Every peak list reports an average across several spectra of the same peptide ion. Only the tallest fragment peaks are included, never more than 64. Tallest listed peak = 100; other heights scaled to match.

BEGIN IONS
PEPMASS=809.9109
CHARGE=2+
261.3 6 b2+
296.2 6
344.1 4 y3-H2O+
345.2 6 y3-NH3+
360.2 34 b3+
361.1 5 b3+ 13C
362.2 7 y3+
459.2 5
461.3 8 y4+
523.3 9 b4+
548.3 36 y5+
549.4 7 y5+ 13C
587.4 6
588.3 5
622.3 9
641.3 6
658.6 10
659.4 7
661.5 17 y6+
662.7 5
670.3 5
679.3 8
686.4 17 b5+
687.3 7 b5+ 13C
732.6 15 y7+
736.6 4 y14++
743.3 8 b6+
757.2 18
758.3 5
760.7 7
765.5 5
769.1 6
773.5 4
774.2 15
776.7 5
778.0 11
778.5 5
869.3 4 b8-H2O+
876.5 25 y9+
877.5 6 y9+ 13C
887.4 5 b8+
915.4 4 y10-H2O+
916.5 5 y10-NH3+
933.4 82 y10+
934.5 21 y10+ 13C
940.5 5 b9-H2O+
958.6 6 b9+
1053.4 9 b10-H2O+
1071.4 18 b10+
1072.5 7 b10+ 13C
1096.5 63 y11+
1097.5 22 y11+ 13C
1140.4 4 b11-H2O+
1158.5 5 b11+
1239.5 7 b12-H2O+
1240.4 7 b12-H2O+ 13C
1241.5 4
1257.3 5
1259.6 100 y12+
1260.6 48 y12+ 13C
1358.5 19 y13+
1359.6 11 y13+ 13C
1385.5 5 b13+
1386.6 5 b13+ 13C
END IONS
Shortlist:
* M[+15.9949]LVYYGGSALSVQSK	99%
Modified residues: oxidation on M1; Matched intensity: 81%; Bond coverage: 12 of 14; Taxon: Schizosaccharomyces pombe; Order taken from the database: G7-S8, S14-K15

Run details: The biological source of the sample is Schizosaccharomyces pombe. Which fragmentation method? CID. Fragments were measured at unit resolution, so match them within 0.5 m/z.